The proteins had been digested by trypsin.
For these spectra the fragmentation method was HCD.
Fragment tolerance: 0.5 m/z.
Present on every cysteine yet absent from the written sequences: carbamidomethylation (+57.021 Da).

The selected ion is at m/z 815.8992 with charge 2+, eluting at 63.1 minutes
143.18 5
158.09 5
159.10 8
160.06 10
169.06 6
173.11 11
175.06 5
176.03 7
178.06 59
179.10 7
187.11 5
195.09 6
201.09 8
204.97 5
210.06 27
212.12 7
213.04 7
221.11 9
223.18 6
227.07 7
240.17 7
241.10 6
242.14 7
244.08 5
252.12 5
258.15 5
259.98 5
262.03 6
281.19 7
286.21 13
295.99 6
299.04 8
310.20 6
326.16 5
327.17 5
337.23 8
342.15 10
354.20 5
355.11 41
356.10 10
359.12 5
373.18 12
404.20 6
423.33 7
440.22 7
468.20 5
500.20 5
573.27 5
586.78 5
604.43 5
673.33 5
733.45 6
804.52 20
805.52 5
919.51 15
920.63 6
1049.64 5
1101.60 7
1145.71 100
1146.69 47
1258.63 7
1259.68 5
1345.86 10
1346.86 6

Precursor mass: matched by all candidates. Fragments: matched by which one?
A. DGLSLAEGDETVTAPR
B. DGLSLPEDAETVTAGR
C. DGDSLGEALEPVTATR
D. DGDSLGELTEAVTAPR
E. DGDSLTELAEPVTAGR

Choice B, DGLSLPEDAETVTAGR. Matched fragment ions of the b and y series: 9 for A, 14 for B, 2 for C, 2 for D and 3 for E.

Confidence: confident, 99%
Interpreted peaks: 1145.71 y11+ | 1146.69 y11+ 13C | 355.11 b4-H2O+ | 804.52 y8+ | 919.51 y9+ | 286.21 b3+ | 373.18 b4+ | 173.11 b2+ | 356.10 b4-H2O+ 13C | 1345.86 y13+ | 1258.63 y12+ | 1346.86 y13+ 13C | 920.63 y9+ 13C | 733.45 y7+ | 404.20 y4+ | 805.52 y8+ 13C | 1259.68 y12+ 13C | 258.15 a3+ | 175.06 y1+ | 158.09 y1-NH3+ | 604.43 y6+